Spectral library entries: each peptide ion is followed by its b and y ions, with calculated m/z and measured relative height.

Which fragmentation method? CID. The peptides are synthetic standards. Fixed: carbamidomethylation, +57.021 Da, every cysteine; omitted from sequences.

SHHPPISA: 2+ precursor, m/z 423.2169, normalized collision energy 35
177.0870/0.47 y2
225.0982/0.24 b2
278.6350/0.10 b5^2+
290.1711/0.02 y3
335.1770/0.80 b6^2+
362.1571/0.70 b3
378.6930/0.95 b7^2+
379.7008/0.05 y7^2+
387.2238/0.10 y4
459.2099/0.03 b4
484.2766/1.00 y5
556.2626/0.04 b5
621.3355/0.10 y6
669.3467/0.78 b6
756.3787/0.03 b7

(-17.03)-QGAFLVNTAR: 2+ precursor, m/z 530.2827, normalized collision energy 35
175.1190/0.05 y1
240.0979/0.02 b3
246.1561/0.06 y2
347.2037/0.13 y3
387.1663/0.23 b4
410.7374/0.10 y7^2+
446.2560/0.03 y8^2+
461.2467/1.00 y4
474.7667/0.03 y9^2+
500.2504/0.74 b5
560.3151/0.89 y5
599.3188/0.82 b6
673.3992/0.28 y6
713.3617/0.05 b7
814.4094/0.09 b8
820.4676/0.02 y7
885.4465/0.04 b9

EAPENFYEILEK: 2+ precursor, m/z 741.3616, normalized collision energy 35
389.2395/0.03 y3
502.3235/0.03 y4
631.3661/0.04 y5
641.3217/1.00 y10^2+
794.4294/0.12 y6
941.4979/0.06 y7
1055.5408/0.05 y8
1281.6361/0.02 y10

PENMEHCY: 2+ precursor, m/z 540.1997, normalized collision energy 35
182.0812/0.23 y1
227.1026/0.22 b2
304.6103/0.01 y4^2+
341.1456/0.14 b3
342.1118/0.40 y2
370.1306/0.15 y5^2+
427.1520/0.46 y6^2+
449.6628/1.00 b7^2+
472.1860/0.11 b4
479.1707/0.70 y3
491.6733/0.16 y7^2+
601.2286/0.25 b5
608.2133/0.22 y4
738.2875/0.56 b6
739.2538/0.43 y5
853.2968/0.91 y6
898.3182/0.15 b7
982.3394/0.20 y7

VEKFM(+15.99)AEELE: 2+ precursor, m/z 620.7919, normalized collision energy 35
229.1183/0.13 b2
261.1445/0.30 y2
326.1622/0.01 b5^2+
357.2133/0.08 b3
390.1871/0.11 y3
426.2020/0.04 b7^2+
490.7233/0.29 b8^2+
504.2816/0.15 b4
506.7364/0.07 y8^2+
519.2297/0.15 y4
547.2654/1.00 b9^2+
571.2578/0.07 y9^2+
590.2668/0.44 y5
651.3171/0.60 b5
722.3542/0.30 b6
737.3022/0.19 y6
851.3968/0.55 b7
884.3706/0.24 y7
980.4393/0.85 b8
1012.4656/0.51 y8
1093.5234/0.67 b9
1141.5082/0.04 y9

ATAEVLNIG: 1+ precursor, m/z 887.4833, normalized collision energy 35
472.2402/0.03 b5
515.3188/0.02 y5
585.3243/0.08 b6
699.3672/0.15 b7
812.4512/1.00 b8

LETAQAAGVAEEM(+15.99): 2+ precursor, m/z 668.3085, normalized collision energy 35
243.1339/0.01 b2
295.0958/0.08 y2
344.1816/0.01 b3
415.2187/0.03 b4
424.1384/0.07 y3
495.1755/1.00 y4
543.2773/0.19 b5
594.2440/0.16 y5
614.3144/0.23 b6
651.2654/0.77 y6
685.3515/0.38 b7
722.3026/0.23 y7
742.3730/0.09 b8
793.3397/0.25 y8
841.4414/0.97 b9
912.4785/0.12 b10
921.3982/0.06 y9
992.4354/0.03 y10
1041.5211/0.08 b11
1170.5637/0.06 b12